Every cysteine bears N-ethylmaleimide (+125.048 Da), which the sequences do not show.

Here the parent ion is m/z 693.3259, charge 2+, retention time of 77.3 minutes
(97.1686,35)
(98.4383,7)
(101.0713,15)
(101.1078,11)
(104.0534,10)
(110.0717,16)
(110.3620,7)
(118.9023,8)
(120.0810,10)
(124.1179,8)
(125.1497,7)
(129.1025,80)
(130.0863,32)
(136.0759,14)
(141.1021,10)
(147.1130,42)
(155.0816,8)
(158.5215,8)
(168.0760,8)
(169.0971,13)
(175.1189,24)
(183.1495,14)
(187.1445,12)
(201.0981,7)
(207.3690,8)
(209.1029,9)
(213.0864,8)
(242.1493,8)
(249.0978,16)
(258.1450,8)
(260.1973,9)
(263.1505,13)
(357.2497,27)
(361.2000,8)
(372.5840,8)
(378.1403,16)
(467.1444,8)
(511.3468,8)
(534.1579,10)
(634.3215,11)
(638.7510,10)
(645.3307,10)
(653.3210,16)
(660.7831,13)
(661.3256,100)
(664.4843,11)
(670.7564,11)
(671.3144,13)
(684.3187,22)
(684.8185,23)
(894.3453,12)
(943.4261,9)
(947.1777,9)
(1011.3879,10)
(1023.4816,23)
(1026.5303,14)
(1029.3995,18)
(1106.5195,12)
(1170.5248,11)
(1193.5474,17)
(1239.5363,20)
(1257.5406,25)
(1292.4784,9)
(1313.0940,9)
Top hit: KSM(ox)SSYCTPLK (prob. 99%)
PTMs: oxidation on M3
Formula: C59H96N14O20S2
Calculated monoisotopic mass: 1384.6367 Da
Mass error: +0.4 ppm
Matched intensity: 50%
Bond coverage: 6 of 10
Taxon: Drosophila melanogaster
Precursor neutral mass: 1384.637 Da
Stretches of unproven order: S4-T8
Ions assigned:
101.1078: a1
104.0534: immonium M
129.1025: y1-H2O
130.0863: y1-NH3
136.0759: immonium Y
147.1130: y1
260.1973: y2
357.2497: y3
661.3256: parent-CH4SO++
684.3187: parent-H2O++
684.8185: parent-NH3++
1011.3879: b8-H2O
1023.4816: y8
1029.3995: b8
1106.5195: y9-CH4SO
1170.5248: y9
1193.5474: y10-CH4SO
1239.5363: b10
1257.5406: y10

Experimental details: The analysed material came from Drosophila melanogaster. The sample: strain: S2R+; material: cells; genotype: control knockdown (lacZ dsRNA). The proteins underwent trypsin digestion. Instrument used: Q Exactive Plus. Fragmentation used: HCD.